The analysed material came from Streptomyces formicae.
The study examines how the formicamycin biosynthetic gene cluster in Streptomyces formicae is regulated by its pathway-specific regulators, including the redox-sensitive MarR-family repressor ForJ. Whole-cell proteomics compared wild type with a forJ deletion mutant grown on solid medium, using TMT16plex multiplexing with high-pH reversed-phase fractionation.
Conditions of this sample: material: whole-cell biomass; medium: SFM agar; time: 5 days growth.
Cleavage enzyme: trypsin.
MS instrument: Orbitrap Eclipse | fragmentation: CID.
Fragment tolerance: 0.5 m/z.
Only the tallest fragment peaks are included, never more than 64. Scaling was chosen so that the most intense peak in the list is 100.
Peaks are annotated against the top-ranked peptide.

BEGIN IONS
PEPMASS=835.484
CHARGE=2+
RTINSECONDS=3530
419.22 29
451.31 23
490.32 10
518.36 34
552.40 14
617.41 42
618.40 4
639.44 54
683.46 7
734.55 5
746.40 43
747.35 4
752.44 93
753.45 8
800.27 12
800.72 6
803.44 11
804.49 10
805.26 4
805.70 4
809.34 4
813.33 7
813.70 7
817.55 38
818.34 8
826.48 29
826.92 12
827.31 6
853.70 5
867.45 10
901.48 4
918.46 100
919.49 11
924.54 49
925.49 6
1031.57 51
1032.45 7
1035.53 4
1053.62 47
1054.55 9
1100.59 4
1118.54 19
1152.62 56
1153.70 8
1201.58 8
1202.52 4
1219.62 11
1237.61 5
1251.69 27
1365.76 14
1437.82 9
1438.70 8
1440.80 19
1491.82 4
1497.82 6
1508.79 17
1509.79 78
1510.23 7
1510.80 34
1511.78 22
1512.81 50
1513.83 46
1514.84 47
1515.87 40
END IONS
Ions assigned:
y_1+ +K[TMTpro]	451.31
y_2+ +T	552.40
y_3+ +S	639.44
y_4+ +I	752.44
y_5+ +D	867.45
y_6+ +G	924.54
y_7+ +E	1053.62
y_8+ +V	1152.62
y_9+ +V	1251.69
b_1+ +[TMTpro]-N	419.22
b_2+ +V	518.36
b_3+ +V	617.41
b_4+ +E	746.40
b_5+ +G	803.44
b_6+ +D	918.46
b_7+ +I	1031.57
b_8+ +S	1118.54
b_9+ +T	1219.62
y_4-H2O+	734.55
y_7-H2O+	1035.53
b_6-NH3+	901.48
b_8-H2O+	1100.59
b_9-H2O+	1201.58
a_2+	490.32
p-H2O++	826.48
b_3+ 13C	618.40
b_4+ 13C	747.35
y_4+ 13C	753.45
b_6+ 13C	919.49
y_6+ 13C	925.49
b_7+ 13C	1032.45
y_7+ 13C	1054.55
y_8+ 13C	1153.70
Interpretation: [TMTpro]-NVVEGDISTK[TMTpro]
Est. probability: 0.99
Formula: C60[13C]14H126N14[15N]4O24; Calculated mass: 1668.9543 Da; Cleavages seen: 9 of 9; Protein's organism: Streptomyces formicae; Residues the ladder does not order: none